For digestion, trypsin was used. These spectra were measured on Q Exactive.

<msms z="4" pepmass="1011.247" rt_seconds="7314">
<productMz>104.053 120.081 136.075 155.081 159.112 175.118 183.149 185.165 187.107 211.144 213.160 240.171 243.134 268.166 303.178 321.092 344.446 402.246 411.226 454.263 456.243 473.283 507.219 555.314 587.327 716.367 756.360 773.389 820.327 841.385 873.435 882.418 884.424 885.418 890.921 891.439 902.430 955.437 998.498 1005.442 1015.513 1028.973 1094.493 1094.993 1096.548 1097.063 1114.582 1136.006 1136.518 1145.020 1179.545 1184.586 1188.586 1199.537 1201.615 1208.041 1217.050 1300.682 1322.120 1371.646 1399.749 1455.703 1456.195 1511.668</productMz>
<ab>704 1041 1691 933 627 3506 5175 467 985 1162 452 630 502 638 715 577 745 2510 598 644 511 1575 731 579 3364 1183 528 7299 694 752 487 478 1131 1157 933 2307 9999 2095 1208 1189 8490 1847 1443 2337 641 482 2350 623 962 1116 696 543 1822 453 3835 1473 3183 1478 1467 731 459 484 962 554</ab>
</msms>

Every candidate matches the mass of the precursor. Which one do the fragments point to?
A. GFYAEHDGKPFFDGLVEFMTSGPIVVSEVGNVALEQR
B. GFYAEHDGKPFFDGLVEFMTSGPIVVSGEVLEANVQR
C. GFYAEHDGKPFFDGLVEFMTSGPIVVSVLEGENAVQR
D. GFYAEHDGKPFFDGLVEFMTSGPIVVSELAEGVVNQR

Answer: C
b and y ion matches: 18 for A, 21 for B, 25 for C and 18 for D.

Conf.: confident
Matched peaks: y1 (175.118); y2 (303.178); y3 (402.246); y4 (473.283); y5 (587.327); y6 (716.367); y7 (773.389); y8 (902.430); y9 (1015.513); y10 (1114.582); y11 (1201.615); y12 (1300.682); y13 (1399.749); b7 (820.327); b9 (1005.442); b13 (1511.668); b15(2+) (841.385); b16(2+) (890.921); b17(2+) (955.437); b18(2+) (1028.973); b19(2+) (1094.493); b20(2+) (1145.020); b22(2+) (1217.050); b24(2+) (1322.120); b25(2+) (1371.646); y7-17 (756.360); y8-18 (884.424); y9-17 (998.498); y11-17 (1184.586); b20-18(2+) (1136.006); b22-18(2+) (1208.041); b27-18(2+) (1455.703); b27-17(2+) (1456.195); int(GP) (155.081); int(VS-28) (159.112); int(PI-28) (183.149); int(LV-28) (185.165); int(VS) (187.107); int(PI) (211.144); int(LV) (213.160); int(LE) (243.134); int(GPI) (268.166); imm. M (104.053); imm. F (120.081); imm. Y (136.075); b19(2+) M+1 (1094.993)